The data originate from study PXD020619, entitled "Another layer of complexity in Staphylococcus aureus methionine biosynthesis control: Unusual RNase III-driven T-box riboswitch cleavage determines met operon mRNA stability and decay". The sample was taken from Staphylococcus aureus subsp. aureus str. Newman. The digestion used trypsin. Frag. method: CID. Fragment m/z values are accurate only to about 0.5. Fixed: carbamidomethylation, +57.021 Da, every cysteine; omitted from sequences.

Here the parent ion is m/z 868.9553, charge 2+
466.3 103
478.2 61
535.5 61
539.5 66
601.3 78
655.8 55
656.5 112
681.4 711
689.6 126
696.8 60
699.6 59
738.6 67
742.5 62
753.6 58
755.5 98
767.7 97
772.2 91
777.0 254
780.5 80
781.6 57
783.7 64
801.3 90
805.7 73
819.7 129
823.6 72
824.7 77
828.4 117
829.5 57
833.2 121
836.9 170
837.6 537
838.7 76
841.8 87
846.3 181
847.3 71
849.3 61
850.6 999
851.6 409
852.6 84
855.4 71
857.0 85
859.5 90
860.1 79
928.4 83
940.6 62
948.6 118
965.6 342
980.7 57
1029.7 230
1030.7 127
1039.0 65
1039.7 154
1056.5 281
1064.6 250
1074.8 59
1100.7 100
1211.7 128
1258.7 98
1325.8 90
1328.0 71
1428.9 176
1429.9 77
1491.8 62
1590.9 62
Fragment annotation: 466.3 y4 | 656.5 b6-NH3 | 681.4 y6 | 755.5 b7-NH3 | 772.2 b7 | 777.0 y14++ | 780.5 y7 | 837.6 y8 | 838.7 y8 isotope | 860.1 precursor-H2O++ | 940.6 b9-NH3 | 965.6 y9 | 1039.7 b10-NH3 | 1056.5 b10 | 1064.6 y10 | 1211.7 y11 | 1325.8 y12 | 1491.8 b14 | 1590.9 b15
Candidate peptides:
* ALLNNM[+15.9949]VQGVSQGYVK, 0.99
Elemental formula: C75H125N21O24S; Mass error: +1.9 ppm; Explained intensity: 40%; Bond coverage: 11 of 15; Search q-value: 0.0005; Protein match: Large ribosomal subunit protein uL6 (rplF, A6QJ77); Protein positions: 70-85; Protein's organism: Staphylococcus aureus